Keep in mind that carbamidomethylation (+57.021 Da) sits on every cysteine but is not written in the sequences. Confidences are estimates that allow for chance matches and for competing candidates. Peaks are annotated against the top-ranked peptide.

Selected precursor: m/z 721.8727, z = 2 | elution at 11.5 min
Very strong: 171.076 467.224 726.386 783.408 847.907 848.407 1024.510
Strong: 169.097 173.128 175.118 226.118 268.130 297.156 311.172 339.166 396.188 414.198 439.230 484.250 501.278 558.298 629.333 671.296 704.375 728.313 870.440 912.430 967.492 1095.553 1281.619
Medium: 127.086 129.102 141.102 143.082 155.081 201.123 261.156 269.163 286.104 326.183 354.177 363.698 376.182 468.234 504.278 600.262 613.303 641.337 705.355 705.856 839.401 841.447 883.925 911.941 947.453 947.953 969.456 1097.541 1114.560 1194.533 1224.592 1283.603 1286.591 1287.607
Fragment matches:
mz,ion
261.156,y3 +GGK
376.182,y4 +N[Deamidated]
504.278,y5 +K
641.337,y6 +H
841.447,y8 +TV
1114.560,y10 +CL
201.123,b2 +SI
129.102,y1-H2O
1097.541,y10-NH3
613.303,y11-NH3²⁺
311.172,b3-H2O
173.128,a2
Rank 1: SIQCLTVHKN[Deamidated]GGK
Probability: 0.90
Mods: deamidation on N10
Formula: C60H103N19O20S
Calculated mass: 1441.7347 Da
Bonds covered: 7 of 12
Taxon: Bos taurus
Measured neutral mass: 1441.731 Da
Residues the ladder does not order: S1-I2, C4-L5, T6-V7, G11-K13

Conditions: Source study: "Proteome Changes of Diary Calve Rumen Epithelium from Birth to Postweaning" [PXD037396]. The biological source of the sample is Bos taurus. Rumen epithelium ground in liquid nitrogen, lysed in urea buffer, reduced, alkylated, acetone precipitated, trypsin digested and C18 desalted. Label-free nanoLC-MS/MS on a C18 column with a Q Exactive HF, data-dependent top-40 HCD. Sample conditions: strain: Holstein; material: rumen epithelium. Proteolysis was carried out with trypsin. Spectra from Q Exactive HF, fragmentation method HCD.